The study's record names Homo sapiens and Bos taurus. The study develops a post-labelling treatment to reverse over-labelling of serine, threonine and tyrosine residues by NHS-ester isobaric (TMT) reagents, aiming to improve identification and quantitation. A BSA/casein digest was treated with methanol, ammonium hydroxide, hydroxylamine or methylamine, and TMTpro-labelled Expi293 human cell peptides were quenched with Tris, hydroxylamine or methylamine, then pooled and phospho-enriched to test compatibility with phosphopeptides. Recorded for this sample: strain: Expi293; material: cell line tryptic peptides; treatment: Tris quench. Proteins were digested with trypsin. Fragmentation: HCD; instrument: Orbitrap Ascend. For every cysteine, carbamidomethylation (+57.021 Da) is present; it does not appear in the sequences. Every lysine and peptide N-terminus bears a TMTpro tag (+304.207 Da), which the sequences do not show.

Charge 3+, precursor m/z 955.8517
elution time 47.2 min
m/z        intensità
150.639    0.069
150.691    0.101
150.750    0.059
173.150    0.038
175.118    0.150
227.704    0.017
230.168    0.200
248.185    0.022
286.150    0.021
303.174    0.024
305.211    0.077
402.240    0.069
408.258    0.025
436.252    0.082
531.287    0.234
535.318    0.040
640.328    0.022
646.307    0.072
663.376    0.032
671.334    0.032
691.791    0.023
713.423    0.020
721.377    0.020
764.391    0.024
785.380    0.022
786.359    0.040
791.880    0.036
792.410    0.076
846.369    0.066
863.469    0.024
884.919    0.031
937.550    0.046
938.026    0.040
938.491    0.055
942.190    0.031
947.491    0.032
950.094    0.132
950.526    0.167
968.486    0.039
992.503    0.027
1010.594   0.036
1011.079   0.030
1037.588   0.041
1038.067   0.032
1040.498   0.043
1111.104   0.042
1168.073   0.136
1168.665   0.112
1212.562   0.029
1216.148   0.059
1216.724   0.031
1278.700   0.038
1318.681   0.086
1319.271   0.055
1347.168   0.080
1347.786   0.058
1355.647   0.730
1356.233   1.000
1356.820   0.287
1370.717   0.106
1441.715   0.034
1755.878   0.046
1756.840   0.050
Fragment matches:
- y1+ +R, 175.118
- y2+ +Q, 303.174
- y3+ +V, 402.240
- y4+ +E, 531.287
- y5+ +D, 646.307
- y8+ +KAE, 1278.700
- y9++ +Y, 721.377
- y10++ +K, 937.550
- y12++ +AE, 1037.588
- b1+ +M, 436.252
- b2+ +V, 535.318
- b3+ +Q, 663.376
- b4+ +E, 792.410
- b5+ +A, 863.469
- b6+ +E, 992.503
- b9++ +KYK, 1010.594
- y2-NH3+, 286.150
- a1+, 408.258
- whole tag, 305.211
Candidate: MVQEAEKYKAEDEVQR (0.99)
Error: -6.7 ppm
Matched intensity: 21%
Bonds covered: 14 of 15
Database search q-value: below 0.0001